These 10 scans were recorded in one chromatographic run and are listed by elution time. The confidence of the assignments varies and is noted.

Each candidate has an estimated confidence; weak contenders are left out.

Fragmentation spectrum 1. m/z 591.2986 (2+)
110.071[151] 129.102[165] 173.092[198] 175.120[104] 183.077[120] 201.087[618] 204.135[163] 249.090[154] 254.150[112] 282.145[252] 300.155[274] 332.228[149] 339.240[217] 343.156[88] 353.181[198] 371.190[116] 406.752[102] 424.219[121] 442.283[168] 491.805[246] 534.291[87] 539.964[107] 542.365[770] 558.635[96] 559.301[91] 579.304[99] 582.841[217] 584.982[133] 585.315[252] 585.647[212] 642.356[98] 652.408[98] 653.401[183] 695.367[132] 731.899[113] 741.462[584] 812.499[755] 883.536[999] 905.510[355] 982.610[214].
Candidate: M[+15.9949]EPIYEGKAK
Confidence: 60%
Precursor neutral mass: 1180.583 Da
Marked peaks:
905.510 y8
129.102 y1-H2O
249.090 a2
695.367 y6
559.301 parent-CH4SO 2+
Likely interfering peptide: EAVAAAQPLKGK, 2+, precursor 591.85. Ions: b2 201.087, y2 204.135, b3 300.155, y3 332.228, b4 371.190, y5 542.365, y7 741.462, y8 812.499, y9 883.536, y10 982.610

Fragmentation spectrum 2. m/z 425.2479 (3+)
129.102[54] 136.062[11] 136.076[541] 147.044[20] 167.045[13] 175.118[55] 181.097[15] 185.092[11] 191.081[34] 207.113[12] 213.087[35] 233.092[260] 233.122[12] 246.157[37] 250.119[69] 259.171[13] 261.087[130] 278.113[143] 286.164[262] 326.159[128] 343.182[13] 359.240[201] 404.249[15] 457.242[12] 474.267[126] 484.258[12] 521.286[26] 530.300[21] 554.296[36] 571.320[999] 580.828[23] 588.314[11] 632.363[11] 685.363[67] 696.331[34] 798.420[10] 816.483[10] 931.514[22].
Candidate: ITKDLADLKEK
Confidence: 90%
Modified residues: none
Formula: C56H100N14O19
Monoisotopic mass: 1272.7289 Da
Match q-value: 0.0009
Precursor neutral mass: 1272.722 Da
Marked peaks:
129.102 y1-H2O
580.828 y10 2+
931.514 y8
530.300 y9 2+
404.249 y3
259.171 y4 2+
632.363 y5
816.483 y7
Likely interfering peptide: YNPDLAR, 2+, precursor 424.72. Ions: y1 175.118, y2 246.157, b2 278.113, y3 359.240, y4 474.267, y5 571.320, y6 685.363

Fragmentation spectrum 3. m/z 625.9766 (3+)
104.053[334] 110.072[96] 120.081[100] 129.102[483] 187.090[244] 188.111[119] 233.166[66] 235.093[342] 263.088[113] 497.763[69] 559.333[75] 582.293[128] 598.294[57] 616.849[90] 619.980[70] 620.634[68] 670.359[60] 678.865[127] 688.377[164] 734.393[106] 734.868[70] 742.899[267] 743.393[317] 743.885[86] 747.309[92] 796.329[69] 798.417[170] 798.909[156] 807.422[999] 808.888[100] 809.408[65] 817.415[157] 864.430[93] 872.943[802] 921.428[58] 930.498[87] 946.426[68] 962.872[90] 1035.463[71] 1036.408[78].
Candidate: MMEQQRAALEEQQRK
Confidence: 99%
Modified residues: none
Formula: C75H130N26O26S2
Monoisotopic mass: 1874.9091 Da
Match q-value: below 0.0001
Precursor neutral mass: 1874.908 Da
Marked peaks:
807.422 y13 2+
872.943 y14 2+
129.102 y1-H2O
235.093 a2
104.053 imm. M
742.899 y12 2+
798.417 y13-H2O 2+
688.377 y5
817.415 y6
798.909 y13-NH3 2+
582.293 y14 3+
678.865 y11 2+
263.088 b2
734.393 y12-NH3 2+
864.430 y14-NH3 2+
930.498 y7
559.333 y4
619.980 parent-H2O 3+
946.426 b8
670.359 y5-H2O

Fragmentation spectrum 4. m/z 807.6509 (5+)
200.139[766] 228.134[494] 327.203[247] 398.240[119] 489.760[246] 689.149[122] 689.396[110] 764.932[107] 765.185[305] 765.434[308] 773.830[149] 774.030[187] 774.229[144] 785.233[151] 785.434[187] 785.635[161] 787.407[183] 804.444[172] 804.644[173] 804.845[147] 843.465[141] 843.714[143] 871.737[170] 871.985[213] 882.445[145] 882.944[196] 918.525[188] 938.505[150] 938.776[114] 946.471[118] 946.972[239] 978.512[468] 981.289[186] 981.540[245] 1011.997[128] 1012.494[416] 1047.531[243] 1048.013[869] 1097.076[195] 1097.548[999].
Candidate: LGGGPAVIHGTANHPNLVARLEIVADKNKIPLQHEAAGR
Confidence: 60%
Precursor neutral mass: 4033.218 Da
Marked peaks:
200.139 a3
228.134 b3
978.512 y9
489.760 y9 2+

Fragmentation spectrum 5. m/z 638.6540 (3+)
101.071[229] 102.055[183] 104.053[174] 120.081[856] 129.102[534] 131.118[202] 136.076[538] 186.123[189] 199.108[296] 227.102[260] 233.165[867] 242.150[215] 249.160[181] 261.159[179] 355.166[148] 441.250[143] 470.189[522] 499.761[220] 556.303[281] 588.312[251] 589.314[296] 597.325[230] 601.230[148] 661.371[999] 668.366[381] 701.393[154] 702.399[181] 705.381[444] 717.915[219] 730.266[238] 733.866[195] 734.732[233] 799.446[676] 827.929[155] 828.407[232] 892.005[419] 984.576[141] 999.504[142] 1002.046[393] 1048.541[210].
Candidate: LQQADFYGSQALKDAMK
Confidence: 60%
Precursor neutral mass: 1912.940 Da
Marked peaks:
120.081 imm. F
136.076 imm. Y
129.102 y1-H2O
101.071 imm. Q
242.150 b2
1048.541 y10
104.053 imm. M
441.250 b4

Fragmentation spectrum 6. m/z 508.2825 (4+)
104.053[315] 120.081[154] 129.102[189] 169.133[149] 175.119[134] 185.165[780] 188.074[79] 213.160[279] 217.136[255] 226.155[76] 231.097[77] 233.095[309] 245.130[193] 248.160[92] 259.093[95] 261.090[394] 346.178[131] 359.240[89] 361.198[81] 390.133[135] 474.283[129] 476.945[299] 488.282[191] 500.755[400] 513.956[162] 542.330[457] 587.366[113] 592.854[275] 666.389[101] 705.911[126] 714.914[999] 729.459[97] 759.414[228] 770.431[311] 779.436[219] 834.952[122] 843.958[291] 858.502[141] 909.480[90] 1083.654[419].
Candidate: VLMEEPFTPKELKEAIR
Confidence: 99%
Modified residues: none
Formula: C92H152N22O27S
Monoisotopic mass: 2029.0918 Da
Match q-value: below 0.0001
Precursor neutral mass: 2029.101 Da
Marked peaks:
714.914 y12 2+
185.165 a2
542.330 y9 2+
1083.654 y9
261.090 int ME
104.053 imm. M
770.431 y13-H2O 2+
233.095 int ME-CO
476.945 y12 3+
843.958 y14 2+
213.160 b2
592.854 y10 2+
217.136 int LM-CO
779.436 y13 2+
245.130 int LM
488.282 y4
120.081 imm. F
858.502 y7
390.133 int MEE
175.119 y1
346.178 int PFT
705.911 y12-H2O 2+
834.952 y14-H2O 2+
666.389 y11 2+
729.459 y6
259.093 int EE
909.480 y15 2+
359.240 y3
231.097 int EE-CO
226.155 int PK

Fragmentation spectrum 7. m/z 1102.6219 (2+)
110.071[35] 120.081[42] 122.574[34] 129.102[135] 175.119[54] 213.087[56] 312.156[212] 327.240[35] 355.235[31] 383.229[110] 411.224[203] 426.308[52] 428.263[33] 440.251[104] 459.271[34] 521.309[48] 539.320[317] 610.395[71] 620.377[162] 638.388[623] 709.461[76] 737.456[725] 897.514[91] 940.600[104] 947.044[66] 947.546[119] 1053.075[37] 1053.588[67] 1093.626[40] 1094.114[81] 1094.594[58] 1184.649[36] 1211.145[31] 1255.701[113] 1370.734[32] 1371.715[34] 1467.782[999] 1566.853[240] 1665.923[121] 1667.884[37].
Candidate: VPDVKVVPDAEDAALLLANVR
Confidence: 99%
Modified residues: none
Formula: C98H166N26O31
Monoisotopic mass: 2203.2212 Da
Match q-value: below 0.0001
Precursor neutral mass: 2203.229 Da
Marked peaks:
1467.782 y14
737.456 b7
638.388 b6
539.320 b5
1566.853 y15
312.156 b3
411.224 b4
620.377 b6-H2O
1665.923 y16
947.546 y18 2+ iso1
1255.701 y12
383.229 a4
440.251 int PDVK
940.600 y9
897.514 y17 2+
1094.114 parent-NH3 2+
709.461 a7
610.395 a6
947.044 y18 2+
213.087 int PD
175.119 y1
426.308 int VKVV
521.309 b5-H2O
1053.075 y20 2+
327.240 int VKV
459.271 y4
1370.734 y13

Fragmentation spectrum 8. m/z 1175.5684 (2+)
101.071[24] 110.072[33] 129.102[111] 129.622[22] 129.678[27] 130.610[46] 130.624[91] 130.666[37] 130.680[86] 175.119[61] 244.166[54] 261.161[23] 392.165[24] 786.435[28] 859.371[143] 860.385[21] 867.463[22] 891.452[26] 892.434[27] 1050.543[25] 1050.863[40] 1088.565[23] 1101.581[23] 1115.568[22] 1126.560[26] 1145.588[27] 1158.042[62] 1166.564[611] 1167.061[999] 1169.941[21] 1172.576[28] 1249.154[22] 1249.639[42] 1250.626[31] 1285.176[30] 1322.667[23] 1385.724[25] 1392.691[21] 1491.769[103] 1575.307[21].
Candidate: QREAMQDVYGAWEELQQLR
Confidence: 90%
Modified residues: none
Formula: C101H156N30O33S
Monoisotopic mass: 2349.1172 Da
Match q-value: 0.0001
Precursor neutral mass: 2349.122 Da
Marked peaks:
1167.061 parent-NH3 2+
1166.564 parent-H2O 2+
859.371 b7
1491.769 y12
175.119 y1
786.435 y6
101.071 a1
1101.581 y8
1392.691 y11

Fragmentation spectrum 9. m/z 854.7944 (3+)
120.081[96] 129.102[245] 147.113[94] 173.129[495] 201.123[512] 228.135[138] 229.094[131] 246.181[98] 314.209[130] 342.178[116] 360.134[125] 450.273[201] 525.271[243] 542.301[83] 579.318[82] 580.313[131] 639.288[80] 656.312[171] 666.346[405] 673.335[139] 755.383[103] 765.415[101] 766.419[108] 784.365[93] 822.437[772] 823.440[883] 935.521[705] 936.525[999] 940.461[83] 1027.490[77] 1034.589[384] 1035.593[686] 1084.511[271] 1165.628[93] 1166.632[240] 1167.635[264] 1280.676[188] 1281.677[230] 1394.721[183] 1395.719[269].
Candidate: TEKPIQLGLAGLGTVGSGVYETLCR
Confidence: 60%
Precursor neutral mass: 2561.361 Da
Marked peaks:
1034.589 b10-NH3
1084.511 y10
1166.632 y23 2+
784.365 y6
940.461 y8
1027.490 y9

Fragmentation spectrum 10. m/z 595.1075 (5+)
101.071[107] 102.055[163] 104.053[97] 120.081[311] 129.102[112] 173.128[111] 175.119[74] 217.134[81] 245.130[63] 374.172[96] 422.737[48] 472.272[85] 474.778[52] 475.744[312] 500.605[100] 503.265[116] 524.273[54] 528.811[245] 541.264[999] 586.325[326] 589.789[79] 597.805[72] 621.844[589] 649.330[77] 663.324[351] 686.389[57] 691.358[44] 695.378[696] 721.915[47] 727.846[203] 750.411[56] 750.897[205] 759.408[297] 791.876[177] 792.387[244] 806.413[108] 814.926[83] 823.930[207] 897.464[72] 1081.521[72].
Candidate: HRDKGDLGAMPFEQFADLVAREIAER
Confidence: 90%
Modified residues: none
Formula: C129H203N39O40S
Monoisotopic mass: 2970.4770 Da
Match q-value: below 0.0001
Precursor neutral mass: 2970.501 Da
Marked peaks:
541.264 b10 2+
695.378 y12 2+
621.844 y11 2+
663.324 b12 2+
586.325 y10 2+
475.744 b9 2+
120.081 imm. F
759.408 y13 2+
528.811 y9 2+
823.930 y14 2+
750.897 y13-NH3 2+
727.846 b13 2+
791.876 b14 2+
102.055 imm. E
101.071 imm. Q
104.053 imm. M
374.172 int PFE
472.272 y8 2+
814.926 y14-H2O 2+
217.134 int PF-CO
589.789 b11 2+
175.119 y1
897.464 y15 2+
1081.521 b10
245.130 int PF
422.737 y7 2+

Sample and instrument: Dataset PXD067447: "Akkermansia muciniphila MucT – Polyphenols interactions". The biological source of the sample is Akkermansia muciniphila ATCC BAA-835. Sample conditions: strain: MucT (ATCC BAA-835); material: cells; medium: basal medium; treatment: vehicle control; time: 21 h. Protein cleavage by trypsin. Precursors were fragmented using HCD; instrument: Orbitrap Exploris 480.